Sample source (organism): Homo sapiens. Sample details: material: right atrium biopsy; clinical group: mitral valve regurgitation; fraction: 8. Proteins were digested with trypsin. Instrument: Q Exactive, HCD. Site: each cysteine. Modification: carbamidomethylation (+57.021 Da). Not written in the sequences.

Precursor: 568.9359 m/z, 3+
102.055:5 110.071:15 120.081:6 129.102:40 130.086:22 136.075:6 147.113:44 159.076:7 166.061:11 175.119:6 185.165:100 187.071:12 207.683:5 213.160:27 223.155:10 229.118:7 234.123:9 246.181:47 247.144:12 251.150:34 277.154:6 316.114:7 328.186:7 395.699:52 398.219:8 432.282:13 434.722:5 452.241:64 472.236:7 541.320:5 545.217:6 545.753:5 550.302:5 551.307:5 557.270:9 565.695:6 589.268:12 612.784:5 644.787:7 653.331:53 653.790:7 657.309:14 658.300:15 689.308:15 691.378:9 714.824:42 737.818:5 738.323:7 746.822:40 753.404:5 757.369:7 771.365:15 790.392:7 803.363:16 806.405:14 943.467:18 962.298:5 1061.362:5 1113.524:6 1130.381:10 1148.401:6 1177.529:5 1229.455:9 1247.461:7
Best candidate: VLDAESM(+15.99)HDCVSVVK [0.99]
Mods: oxidation on M7; Chemical formula: C70H117N19O26S2; Calculated monoisotopic mass: 1703.7859 Da; Mass error: +0.0 ppm; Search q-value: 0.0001; Taxon: Homo sapiens
Fragment ions:
* 102.06 = Imm-E
* 110.07 = Imm-H
* 129.10 = y1-H2O
* 130.09 = y1-NH3
* 147.11 = y1
* 159.08 = internal DA-CO
* 185.17 = a2
* 187.07 = internal DA
* 213.16 = b2
* 229.12 = internal LD
* 246.18 = y2
* 316.11 = internal DAE
* 328.19 = b3
* 432.28 = y4
* 472.24 = y8++
* 545.75 = y9++
* 557.27 = y10-CH4SO++
* 589.27 = y10++
* 644.79 = y11-H2O++
* 653.79 = y11++
* 657.31 = y12-CH4SO++
* 689.31 = y12++
* 691.38 = y6
* 714.82 = y13-CH4SO++
* 737.82 = y13-H2O++
* 738.32 = y13-H2O++ isotope
* 746.82 = y13++
* 771.37 = y14-CH4SO++
* 803.36 = y14++
* 806.41 = y7
* 943.47 = y8
* 1177.53 = y10